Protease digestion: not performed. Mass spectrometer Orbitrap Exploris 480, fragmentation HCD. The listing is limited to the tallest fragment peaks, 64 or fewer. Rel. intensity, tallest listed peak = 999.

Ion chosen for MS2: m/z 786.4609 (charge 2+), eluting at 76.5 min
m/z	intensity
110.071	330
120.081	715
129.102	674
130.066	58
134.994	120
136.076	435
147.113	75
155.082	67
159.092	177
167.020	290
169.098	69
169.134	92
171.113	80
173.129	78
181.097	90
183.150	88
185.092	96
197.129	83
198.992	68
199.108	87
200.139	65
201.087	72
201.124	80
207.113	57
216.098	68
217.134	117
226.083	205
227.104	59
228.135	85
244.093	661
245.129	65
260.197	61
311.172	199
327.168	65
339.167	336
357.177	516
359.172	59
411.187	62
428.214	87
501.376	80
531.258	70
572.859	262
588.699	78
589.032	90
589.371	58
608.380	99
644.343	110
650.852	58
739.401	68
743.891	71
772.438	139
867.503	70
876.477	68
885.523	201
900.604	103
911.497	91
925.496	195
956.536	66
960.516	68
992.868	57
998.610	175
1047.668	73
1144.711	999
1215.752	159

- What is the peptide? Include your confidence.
  ENLAPFNTALKLLK
Confidence in the match: high, 99%
Other possibilities: nothing close

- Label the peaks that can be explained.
  * 120.081 = imm(F)
* 129.102 = y1-18
* 147.113 = y1
* 169.098 = internal-AP
* 200.139 = internal-NL-28
* 216.098 = a2
* 217.134 = internal-PF-28
* 226.083 = b2-18
* 228.135 = internal-NL
* 244.093 = b2
* 245.129 = internal-PF
* 260.197 = y2
* 339.167 = b3-18
* 357.177 = b3
* 359.172 = internal-PFN
* 411.187 = b4-17
* 428.214 = b4
* 501.376 = y4
* 531.258 = internal-PFNTA
* 572.859 = y10^2
* 608.380 = y11^2
* 644.343 = internal-PFNTAL
* 1047.668 = y9
* 1144.711 = y10
* 1215.752 = y11

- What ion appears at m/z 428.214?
  For m/z 428.214, the assignment is b4: the first 4 residues (ENLA), charge 1+.

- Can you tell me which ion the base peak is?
  Ion y10 is the peak at m/z 1144.711: the last 10 residues (PFNTALKLLK), charge 1+.

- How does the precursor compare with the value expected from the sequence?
  Against the calculated m/z of 786.4614, the error is -0.7 ppm.